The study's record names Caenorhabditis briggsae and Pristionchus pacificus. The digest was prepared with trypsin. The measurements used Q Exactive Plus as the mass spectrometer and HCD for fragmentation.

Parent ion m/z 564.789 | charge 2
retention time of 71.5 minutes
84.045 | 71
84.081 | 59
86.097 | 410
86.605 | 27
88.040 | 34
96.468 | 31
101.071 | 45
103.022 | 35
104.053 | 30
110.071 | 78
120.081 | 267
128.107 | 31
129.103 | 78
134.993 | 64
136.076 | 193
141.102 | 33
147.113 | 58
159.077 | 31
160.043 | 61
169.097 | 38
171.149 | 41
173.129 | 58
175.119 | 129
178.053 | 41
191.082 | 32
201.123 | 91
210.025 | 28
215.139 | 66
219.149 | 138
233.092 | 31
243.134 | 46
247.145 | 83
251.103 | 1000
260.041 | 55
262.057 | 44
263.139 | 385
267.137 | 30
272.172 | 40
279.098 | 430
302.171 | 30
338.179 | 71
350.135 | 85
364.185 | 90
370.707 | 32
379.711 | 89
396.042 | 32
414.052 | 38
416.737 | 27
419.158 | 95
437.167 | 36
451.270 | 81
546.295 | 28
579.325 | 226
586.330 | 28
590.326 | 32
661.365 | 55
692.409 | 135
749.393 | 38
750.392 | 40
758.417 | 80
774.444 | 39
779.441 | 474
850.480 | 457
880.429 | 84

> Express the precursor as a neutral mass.
Neutral mass = 2 × (m/z − 1.00728) = 1127.563 Da.

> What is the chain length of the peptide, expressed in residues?
It contains 9 residues.

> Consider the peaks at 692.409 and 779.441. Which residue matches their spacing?
Peak-to-peak difference 87.032; matches serine (S), residue mass 87.032.

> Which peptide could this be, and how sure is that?
DYASIQLYR
Assignment confidence: 0.99

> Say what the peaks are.
m/z 175.119: y1
m/z 338.179: y2
m/z 451.270: y3
m/z 579.325: y4
m/z 692.409: y5
m/z 779.441: y6
m/z 850.480: y7
m/z 279.098: b2
m/z 350.135: b3
m/z 437.167: b4
m/z 416.737: y7-H2O++
m/z 419.158: b4-H2O
m/z 88.040: a1
m/z 251.103: a2
m/z 159.077: int(AS)
m/z 173.129: int(SI-CO)
m/z 201.123: int(SI)
m/z 84.045: immonium Q-NH3
m/z 86.097: immonium L/I
m/z 101.071: immonium Q
m/z 136.076: immonium Y

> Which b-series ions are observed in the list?
b2, b3 and b4.

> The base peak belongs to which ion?
m/z 251.103 is identified as a2, representing the first 2 residues (DY), charge 1+, minus CO.

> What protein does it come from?
fatty acid amide hydrolase (WBGene00102795, A0A2A6CGV1, Pristionchus pacificus), residues 468 to 476 (shared; other genes: 1).

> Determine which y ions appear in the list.
y1, y2, y3, y4, y5, y6 and y7.